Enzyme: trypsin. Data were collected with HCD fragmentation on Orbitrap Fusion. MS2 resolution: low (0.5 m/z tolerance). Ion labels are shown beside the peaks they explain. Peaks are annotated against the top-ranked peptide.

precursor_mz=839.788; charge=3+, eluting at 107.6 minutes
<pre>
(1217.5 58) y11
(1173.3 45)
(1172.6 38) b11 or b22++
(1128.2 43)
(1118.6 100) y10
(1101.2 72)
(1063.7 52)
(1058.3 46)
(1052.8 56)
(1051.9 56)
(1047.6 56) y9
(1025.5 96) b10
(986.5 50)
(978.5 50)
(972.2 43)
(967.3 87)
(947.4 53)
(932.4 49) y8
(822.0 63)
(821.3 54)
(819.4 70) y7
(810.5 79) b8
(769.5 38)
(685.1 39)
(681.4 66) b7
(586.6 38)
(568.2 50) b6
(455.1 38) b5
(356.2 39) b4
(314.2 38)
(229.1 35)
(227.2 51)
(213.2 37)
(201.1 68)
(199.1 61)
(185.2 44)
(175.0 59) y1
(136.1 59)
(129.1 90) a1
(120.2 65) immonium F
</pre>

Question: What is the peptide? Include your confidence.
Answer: RGAAVIIESQFQVADLMVDLVSR
Confidence in the match: 0.99

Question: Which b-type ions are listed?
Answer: b4, b5, b6, b7, b8 and b10.